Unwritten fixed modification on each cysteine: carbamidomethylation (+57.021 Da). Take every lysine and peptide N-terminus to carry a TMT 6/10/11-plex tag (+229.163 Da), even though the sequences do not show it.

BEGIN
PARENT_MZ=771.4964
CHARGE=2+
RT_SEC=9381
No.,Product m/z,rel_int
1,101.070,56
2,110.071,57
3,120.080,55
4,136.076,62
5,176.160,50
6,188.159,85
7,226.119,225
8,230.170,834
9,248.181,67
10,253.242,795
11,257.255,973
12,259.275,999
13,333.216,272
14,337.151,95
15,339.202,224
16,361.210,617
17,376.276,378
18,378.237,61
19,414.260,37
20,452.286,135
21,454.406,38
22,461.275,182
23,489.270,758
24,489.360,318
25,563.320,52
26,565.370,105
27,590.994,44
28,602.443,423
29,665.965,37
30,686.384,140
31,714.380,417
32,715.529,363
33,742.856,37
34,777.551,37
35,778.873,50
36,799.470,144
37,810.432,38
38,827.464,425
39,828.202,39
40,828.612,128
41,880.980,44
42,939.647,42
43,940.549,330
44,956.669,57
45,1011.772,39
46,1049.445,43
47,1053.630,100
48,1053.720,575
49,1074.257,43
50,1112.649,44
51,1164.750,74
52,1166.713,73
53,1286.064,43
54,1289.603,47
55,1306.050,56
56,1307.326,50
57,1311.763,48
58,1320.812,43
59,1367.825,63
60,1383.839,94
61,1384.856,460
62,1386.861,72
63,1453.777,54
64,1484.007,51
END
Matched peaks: immonium Q at 101.070, int(QP) at 226.119, whole tag at 230.170, a1 at 333.216, int(PQI) at 339.202, b1 at 361.210, y1 at 376.276, int(PQII) at 452.286, a2 at 461.275, b2 at 489.270, y2 at 489.360, int(PQIIL) at 565.370, y3 at 602.443, a4 at 686.384, b4 at 714.380, y4 at 715.529, a5 at 799.470, b5-17 at 810.432, b5 at 827.464, y5 at 828.612, y6-17 at 939.647, b6 at 940.549, y6 at 956.669, b7 at 1053.630, y7 at 1053.720, y8-17 at 1164.750, b8 at 1166.713
Peptide: MQPQIILLK - 99%
Modified residues: only the fixed ones
Formula: C66[13C]8H130N14[15N]2O16S
Explained intensity: 60%
Backbone bonds with an ion: 8 of 8
Species: Mytilus galloprovincialis

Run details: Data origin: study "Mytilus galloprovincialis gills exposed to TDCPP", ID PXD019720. The sample derives from Mytilus galloprovincialis. Recorded for this sample: run type: fraction series; material: gills; mixed conditions: control, solvent control (acetone) and TDCPP 10 µg/L at 7 and 28 days; extract: high pH reversed-phase peptide fraction; fraction: fraction 8. Proteolytic enzyme: trypsin. MS/MS acquired on LTQ Orbitrap Elite.